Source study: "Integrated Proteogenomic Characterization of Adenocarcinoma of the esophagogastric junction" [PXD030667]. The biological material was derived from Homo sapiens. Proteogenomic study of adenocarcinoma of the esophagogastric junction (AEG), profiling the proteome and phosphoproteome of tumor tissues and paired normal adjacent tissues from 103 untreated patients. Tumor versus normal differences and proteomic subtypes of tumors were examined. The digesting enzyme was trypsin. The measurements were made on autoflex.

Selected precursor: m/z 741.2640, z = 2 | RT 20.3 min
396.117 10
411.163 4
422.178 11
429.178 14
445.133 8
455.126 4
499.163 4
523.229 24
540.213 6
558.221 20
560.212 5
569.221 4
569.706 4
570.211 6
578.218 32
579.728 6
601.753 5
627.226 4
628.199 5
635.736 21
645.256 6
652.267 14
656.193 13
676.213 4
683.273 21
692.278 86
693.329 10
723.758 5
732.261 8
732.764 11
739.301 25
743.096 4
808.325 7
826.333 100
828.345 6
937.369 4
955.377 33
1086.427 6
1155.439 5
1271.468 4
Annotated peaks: 422.178 -> y3, 523.229 -> y4, 652.267 -> y5, 739.301 -> y6, 826.333 -> y7, 955.377 -> y8, 1086.427 -> y9, 396.117 -> b3, 656.193 -> b5, 808.325 -> y7-H2O, 937.369 -> y8-H2O, 1155.439 -> y10-H3PO4, 578.218 -> y10-H3PO4^2, 635.736 -> y11-H3PO4^2, 676.213 -> y11-NH3^2, 429.178 -> b4-H3PO4, 558.221 -> b5-H3PO4, 645.256 -> b6-H3PO4, 628.199 -> a5, 692.278 -> p-H3PO4^2, 732.261 -> p-H2O^2, 732.764 -> p-NH3^2
Top candidate: LDS[Phospho]MESSETSC[Carbamidomethyl]R (99%)
Elemental formula: C52H89N16O28PS2; Precursor error: -5.2 ppm; Intensity explained: 81%; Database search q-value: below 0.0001; From protein: 5'-AMP-activated protein kinase subunit beta-2 (PRKAB2, O43741); Protein's organism: Homo sapiens; Precursor neutral mass: 1480.513 Da